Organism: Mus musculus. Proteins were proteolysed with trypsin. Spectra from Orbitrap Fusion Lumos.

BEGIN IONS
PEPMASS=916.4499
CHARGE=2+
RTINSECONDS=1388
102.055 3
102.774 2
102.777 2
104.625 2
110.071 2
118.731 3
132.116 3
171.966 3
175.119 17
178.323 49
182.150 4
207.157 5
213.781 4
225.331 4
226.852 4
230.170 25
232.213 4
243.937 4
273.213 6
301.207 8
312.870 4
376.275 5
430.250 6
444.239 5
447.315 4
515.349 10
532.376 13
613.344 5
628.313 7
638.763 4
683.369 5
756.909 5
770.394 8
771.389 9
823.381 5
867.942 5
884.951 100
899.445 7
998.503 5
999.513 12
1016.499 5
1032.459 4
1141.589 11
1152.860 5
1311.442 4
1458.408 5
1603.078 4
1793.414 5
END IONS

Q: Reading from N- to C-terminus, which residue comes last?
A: It is arginine (R).

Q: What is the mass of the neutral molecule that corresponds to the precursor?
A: 1830.885 Da [(m/z − 1.00728) × 2].

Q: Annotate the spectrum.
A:
- 175.12: y1
- 532.38: y2
- 683.37: y3
- 770.39: y4
- 899.45: y5
- 998.50: y6
- 628.31: y9²⁺
- 301.21: b1
- 430.25: b2
- 515.35: y2-NH3
- 273.21: a1
- 102.06: Imm-E
- 230.17: tag ion

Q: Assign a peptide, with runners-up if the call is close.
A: (tmt)-AEM(ox)DAAVESC(triox)K(tmt)R
Certainty: fairly high, 90%